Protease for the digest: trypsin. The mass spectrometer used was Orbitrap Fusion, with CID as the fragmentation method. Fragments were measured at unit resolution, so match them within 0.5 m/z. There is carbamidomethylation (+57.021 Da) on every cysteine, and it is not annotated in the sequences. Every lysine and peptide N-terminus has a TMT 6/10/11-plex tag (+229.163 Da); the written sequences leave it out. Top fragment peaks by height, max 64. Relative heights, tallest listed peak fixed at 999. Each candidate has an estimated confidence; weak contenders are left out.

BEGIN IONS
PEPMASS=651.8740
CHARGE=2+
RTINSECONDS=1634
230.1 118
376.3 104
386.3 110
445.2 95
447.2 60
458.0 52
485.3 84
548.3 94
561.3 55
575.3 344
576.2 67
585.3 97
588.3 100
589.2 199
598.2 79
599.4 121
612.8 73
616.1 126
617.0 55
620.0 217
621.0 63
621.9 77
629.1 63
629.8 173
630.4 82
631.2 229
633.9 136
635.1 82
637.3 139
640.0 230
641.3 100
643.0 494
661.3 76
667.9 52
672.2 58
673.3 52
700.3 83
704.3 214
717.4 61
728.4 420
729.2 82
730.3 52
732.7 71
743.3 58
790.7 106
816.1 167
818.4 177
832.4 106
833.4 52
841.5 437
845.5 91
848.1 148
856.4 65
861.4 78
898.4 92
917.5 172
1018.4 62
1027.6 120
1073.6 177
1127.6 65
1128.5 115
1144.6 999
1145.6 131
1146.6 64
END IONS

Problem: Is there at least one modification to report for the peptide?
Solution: None.

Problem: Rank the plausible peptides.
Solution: GVVNEIWTR (high, 99%)

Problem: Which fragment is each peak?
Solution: b2 386.3 | y3-NH3 445.2 | b3 485.3 | y4 575.3 | y4 M+1 576.2 | b4 599.4 | prec-H2O²⁺ 643.0 | y5 704.3 | b5 728.4 | b5 M+1 729.2 | y6 818.4 | b6 841.5 | y7 917.5 | b7 1027.6 | b8 1128.5

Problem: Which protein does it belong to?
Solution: Anaerobic glycerol-3-phosphate dehydrogenase subunit B (glpB, Q8XE13), residues 287 to 295.

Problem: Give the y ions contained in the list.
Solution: y4, y5, y6 and y7.

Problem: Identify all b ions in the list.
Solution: b2, b3, b4, b5, b6, b7 and b8.

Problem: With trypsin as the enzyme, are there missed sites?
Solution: Count: 0.